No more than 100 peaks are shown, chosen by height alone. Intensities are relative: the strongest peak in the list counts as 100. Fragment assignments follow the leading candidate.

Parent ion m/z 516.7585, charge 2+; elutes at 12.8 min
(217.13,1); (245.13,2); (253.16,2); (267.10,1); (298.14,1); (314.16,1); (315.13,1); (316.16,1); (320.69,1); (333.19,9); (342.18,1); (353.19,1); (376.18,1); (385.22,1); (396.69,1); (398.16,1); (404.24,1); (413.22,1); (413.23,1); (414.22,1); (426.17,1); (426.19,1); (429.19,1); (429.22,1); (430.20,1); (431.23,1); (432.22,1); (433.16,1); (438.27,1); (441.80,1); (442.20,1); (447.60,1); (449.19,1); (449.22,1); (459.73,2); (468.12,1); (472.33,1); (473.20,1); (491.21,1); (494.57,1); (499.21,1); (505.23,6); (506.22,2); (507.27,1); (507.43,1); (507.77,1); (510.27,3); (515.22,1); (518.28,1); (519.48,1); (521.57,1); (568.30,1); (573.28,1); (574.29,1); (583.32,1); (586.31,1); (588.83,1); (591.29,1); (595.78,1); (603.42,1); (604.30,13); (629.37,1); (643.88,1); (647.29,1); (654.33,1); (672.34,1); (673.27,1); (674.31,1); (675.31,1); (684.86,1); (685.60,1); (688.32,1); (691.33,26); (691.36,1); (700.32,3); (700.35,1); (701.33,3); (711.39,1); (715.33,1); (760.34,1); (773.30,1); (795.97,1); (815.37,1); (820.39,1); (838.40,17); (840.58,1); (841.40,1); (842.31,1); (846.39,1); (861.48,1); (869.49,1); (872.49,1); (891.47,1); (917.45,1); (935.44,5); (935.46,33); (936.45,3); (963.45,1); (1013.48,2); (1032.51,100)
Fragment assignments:
316.16	y(3)-NH3
333.19	y(3)
342.18	b(3)
429.22	b(4)
430.20	y(4)-H2O
431.23	int(PFSV)
505.23	y(5)
510.27	b(5)-H2O
604.30	y(6)
674.31	y(7)-NH3
691.33	y(7)
700.32	b(7)
820.39	y(8)-H2O
838.40	y(8)
917.45	y(9)-H2O
935.46	y(9)
1032.51	prec
Call: PPFSVGDTGR - confident, 99%
Chemical formula: C45H69N13O15
Mass error: -1.1 ppm
Bond coverage: 6 of 9
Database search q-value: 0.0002
Precursor neutral mass: 1031.502 Da
Residues the ladder does not order: G6-D7, T8-R10

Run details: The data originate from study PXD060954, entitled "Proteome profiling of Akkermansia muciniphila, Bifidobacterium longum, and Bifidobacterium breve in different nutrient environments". Species sampled: Akkermansia muciniphila ATCC BAA-835. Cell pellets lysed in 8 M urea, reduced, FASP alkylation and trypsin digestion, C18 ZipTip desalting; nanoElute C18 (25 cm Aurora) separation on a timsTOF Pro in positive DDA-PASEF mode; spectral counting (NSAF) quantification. Experimental condition: strain: ATCC BAA-835; treatment: monoculture; medium: BHI base medium; material: cell pellet; time: 24 h. Digestion enzyme: trypsin. The instrument in this experiment was timsTOF Pro.